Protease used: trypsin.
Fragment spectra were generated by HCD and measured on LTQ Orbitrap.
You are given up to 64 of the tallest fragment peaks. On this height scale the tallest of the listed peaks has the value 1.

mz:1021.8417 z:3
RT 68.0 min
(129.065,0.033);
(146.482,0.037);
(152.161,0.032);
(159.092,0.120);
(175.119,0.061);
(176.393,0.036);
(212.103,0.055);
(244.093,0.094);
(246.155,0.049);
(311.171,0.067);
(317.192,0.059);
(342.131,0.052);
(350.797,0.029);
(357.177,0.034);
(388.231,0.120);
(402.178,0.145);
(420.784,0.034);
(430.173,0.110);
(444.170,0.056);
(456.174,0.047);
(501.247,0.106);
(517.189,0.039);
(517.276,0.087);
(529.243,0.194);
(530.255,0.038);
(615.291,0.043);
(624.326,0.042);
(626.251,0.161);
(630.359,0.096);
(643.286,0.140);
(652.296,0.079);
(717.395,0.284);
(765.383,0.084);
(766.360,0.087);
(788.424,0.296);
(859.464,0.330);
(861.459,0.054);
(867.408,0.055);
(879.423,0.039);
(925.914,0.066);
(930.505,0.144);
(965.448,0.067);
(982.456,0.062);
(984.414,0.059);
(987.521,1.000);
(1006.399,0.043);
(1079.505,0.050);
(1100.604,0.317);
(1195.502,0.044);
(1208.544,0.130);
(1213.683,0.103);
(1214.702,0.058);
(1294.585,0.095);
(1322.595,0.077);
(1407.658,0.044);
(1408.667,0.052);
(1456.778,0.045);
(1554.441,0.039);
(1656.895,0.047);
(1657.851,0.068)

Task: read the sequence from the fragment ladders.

The neutral mass is 3062.503 Da for the 3+ precursor at m/z 1021.8417.

From a start of water plus a proton (19.018), the y ions read from the C-terminal end:
y1 175.119: +156.101 = R
y2 246.155: +71.036 = A
y3 317.192: +71.037 = A
y4 388.231: +71.039 = A
y5 517.276: +129.045 = E
y6 630.359: +113.083 = L/I
y7 717.395: +87.036 = S
y8 788.424: +71.029 = A
y9 859.464: +71.040 = A
y10 930.505: +71.041 = A
y11 987.521: +57.016 = G
y12 1100.604: +113.083 = L/I
y13 1213.683: +113.079 = L/I
y15 1456.778: +243.095 = a gap that fits D + Q, or E + N, or G + W (order open)
From the end of the y ladder to the whole peptide (MH+): 1606.73 = a gap (residues unknown)

Reading the b ions from the N-terminus, with a proton (1.007) as the start:
b? 129.065: +128.058 = a gap that fits Q, or A + G (order open)
b? 244.093: +115.028 = D
b? 430.173: +186.080 = W
b? 529.243: +99.070 = V
b? 643.286: +114.043 = N
b? 984.414: +341.128 = a gap (residues unknown)
b? 1195.502: +211.088 = a gap that fits N + P (order open)
b? 1294.585: +99.083 = V
b? 1407.658: +113.073 = L/I

The complement of y 1456.778 lies 200.08 from b 1407.658: a gap that fits A + E (order open)

Combined: <128.058>DWVN<341.128><211.088>VL<200.08><243.095>LLGAAASLEAAAR. These steps give only the mass of each gap. Mass does not tell L from I, so L stands for either.

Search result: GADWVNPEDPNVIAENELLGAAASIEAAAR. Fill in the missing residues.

The gap of 128.058 is GA, calculated 128.059.
The gap of 341.128 is PED, calculated 341.122.
The gap of 211.088 is PN, calculated 211.096.
The gap of 200.08 is AE, calculated 200.080.
The gap of 243.095 is NE, calculated 243.086.
Total: 3062.495 Da calculated, 3062.503 Da from the precursor.

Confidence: very strong, 99%
Peak identities: {"175.119": "y1", "246.155": "y2", "317.192": "y3", "388.231": "y4", "517.276": "y5", "630.359": "y6", "717.395": "y7", "788.424": "y8", "859.464": "y9", "930.505": "y10", "987.521": "y11", "1100.604": "y12", "1213.683": "y13", "1456.778": "y15", "129.065": "b2", "244.093": "b3", "430.173": "b4", "529.243": "b5", "643.286": "b6", "984.414": "b9", "1195.502": "b11", "1294.585": "b12", "1407.658": "b13", "626.251": "b6-NH3", "402.178": "a4", "501.247": "a5", "615.291": "a6", "212.103": "internal-NP", "311.171": "internal-VNP", "342.131": "internal-PED", "357.177": "internal-NEL", "444.170": "internal-AENE", "456.174": "internal-NPED", "652.296": "internal-PEDPNV", "159.092": "immonium W", "1408.667": "b13 isotope"}